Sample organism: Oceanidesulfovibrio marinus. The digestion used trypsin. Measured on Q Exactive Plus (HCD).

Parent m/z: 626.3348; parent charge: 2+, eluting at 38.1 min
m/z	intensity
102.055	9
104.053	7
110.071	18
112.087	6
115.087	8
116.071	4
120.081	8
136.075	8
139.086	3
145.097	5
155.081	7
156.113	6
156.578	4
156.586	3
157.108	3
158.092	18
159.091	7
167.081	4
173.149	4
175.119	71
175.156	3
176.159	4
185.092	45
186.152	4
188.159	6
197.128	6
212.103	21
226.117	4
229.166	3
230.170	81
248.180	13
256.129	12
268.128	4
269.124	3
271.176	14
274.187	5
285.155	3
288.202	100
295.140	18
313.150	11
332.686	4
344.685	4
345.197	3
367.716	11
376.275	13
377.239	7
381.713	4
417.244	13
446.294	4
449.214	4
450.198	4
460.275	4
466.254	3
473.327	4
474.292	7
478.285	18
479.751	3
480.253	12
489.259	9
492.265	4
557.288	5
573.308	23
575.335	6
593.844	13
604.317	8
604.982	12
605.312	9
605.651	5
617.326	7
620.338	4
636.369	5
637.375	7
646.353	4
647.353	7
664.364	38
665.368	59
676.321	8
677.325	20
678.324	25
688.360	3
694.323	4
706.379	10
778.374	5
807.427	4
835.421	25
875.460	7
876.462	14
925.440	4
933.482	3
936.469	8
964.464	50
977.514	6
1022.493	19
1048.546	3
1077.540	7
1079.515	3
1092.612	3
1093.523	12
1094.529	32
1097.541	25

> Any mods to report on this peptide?
Modified: yes (a TMT 6/10/11-plex tag on the N-terminus).

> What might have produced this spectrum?
[+229.1629]-PFTMEELR (prob. 0.99)

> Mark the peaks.
- 288.20: y2+
- 230.17: cleaved tag
- 175.12: y1+
- 964.46: b6+
- 835.42: b5+
- 677.33: y5+
- 158.09: y1-NH3+
- 271.18: y2-NH3+
- 417.24: y3+
- 706.38: b4+
- 102.06: E immonium
- 120.08: F immonium
- 936.47: a6+
- 474.29: b2+
- 104.05: M immonium
- 617.33: p-H2O++
- 1077.54: b7+
- 112.09: R-NH3 immonium
- 575.34: b3+
- 778.37: y6+
- 925.44: y7+
- 446.29: a2+
- 807.43: a5+
- 157.11: y1-H2O+
- 688.36: b4-H2O+

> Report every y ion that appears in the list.
y1, y2, y3, y5, y6 and y7.

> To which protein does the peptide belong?
histidine kinase (E8L03_10575, A0ABX6NHY2), residues 887 to 894 (not unique: other genes encoding it, 1).